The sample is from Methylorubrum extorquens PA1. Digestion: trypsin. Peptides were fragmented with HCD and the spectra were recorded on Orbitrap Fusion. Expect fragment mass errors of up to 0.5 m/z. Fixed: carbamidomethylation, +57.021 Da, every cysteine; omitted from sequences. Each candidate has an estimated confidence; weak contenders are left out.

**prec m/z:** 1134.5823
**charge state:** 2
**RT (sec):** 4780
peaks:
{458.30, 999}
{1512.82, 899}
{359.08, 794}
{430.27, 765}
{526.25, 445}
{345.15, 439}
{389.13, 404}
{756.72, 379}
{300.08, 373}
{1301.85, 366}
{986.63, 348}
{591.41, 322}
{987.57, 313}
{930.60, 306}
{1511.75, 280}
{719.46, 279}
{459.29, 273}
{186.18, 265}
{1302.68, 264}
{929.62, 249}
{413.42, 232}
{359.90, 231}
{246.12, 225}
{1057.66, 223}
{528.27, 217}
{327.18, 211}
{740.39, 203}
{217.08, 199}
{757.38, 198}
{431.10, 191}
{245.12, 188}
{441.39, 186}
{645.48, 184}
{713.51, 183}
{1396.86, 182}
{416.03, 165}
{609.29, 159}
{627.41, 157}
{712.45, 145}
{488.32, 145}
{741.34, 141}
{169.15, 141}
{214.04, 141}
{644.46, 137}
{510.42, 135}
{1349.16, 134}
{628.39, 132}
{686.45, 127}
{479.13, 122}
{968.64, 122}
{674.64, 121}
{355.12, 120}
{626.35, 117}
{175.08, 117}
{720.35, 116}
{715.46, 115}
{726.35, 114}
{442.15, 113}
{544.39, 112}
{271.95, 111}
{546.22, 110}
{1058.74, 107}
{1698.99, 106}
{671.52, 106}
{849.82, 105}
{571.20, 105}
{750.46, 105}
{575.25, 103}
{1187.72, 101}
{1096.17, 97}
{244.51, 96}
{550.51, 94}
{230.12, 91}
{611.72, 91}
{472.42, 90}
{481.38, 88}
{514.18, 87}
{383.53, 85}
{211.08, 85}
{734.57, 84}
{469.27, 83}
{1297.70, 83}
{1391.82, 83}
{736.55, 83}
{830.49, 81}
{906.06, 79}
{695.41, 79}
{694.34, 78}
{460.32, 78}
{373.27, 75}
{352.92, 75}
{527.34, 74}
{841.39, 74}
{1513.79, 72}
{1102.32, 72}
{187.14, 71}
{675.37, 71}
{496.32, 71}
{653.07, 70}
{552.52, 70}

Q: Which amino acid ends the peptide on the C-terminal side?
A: Residue: arginine (R).

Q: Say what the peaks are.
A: 175.08 y1, 245.12 b2, 359.08 b3, 359.90 b3 isotope, 430.27 a4, 441.39 b4-NH3, 458.30 b4, 459.29 b4 isotope, 591.41 y5, 719.46 y6, 720.35 y6 isotope, 740.39 b7-NH3, 756.72 y14++, 757.38 b7, 906.06 y17++, 929.62 y8, 968.64 y9-H2O, 986.63 y9, 1057.66 y10, 1058.74 y10 isotope, 1301.85 y12, 1302.68 y12 isotope, 1511.75 y14

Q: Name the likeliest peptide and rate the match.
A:
#1 IMNVIGEPIDEAGPIQSDTLR - secure

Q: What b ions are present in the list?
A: b2, b3, b4 and b7.

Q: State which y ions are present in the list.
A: y1, y5, y6, y8, y9, y10, y12, y14 and y17.

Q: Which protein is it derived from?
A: ATP synthase subunit beta (atpD, A0A1S1P256), residues 98 to 118.